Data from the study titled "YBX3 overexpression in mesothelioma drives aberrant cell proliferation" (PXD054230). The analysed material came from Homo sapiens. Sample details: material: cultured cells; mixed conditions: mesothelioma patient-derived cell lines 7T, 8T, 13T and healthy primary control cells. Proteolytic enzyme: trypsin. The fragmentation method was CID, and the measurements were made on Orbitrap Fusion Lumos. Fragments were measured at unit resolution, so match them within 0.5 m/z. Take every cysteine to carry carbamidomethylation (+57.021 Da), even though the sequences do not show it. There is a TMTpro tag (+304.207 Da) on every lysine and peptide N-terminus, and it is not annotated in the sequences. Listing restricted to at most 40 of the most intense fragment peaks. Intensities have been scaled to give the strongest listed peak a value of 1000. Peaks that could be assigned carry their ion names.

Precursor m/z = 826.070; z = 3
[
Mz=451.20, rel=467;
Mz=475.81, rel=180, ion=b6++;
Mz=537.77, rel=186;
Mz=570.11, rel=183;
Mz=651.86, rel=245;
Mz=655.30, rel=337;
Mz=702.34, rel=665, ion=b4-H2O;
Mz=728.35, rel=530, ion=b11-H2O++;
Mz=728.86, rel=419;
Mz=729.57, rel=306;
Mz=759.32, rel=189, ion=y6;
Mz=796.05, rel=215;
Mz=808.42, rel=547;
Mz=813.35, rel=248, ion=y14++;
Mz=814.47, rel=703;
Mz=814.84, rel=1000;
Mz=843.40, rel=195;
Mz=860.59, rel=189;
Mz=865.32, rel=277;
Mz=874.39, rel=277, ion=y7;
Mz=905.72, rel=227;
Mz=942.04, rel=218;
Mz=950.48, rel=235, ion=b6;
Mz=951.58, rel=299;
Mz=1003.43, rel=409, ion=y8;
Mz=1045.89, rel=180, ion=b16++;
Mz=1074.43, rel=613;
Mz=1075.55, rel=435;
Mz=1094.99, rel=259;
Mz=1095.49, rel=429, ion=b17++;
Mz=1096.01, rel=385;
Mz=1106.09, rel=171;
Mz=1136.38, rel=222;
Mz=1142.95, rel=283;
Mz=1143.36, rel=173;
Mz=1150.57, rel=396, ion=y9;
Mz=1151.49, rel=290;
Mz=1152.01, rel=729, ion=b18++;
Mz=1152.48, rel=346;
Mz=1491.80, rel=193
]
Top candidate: SVTQMVMGSTFEDDQEVIR
Assignment confidence: fairly high, 90%
Bonds covered: 9 of 18 | Organism: Homo sapiens | Measured neutral mass: 2475.188 Da | Order taken from the database: S1-M5, M7-T10, D14-E16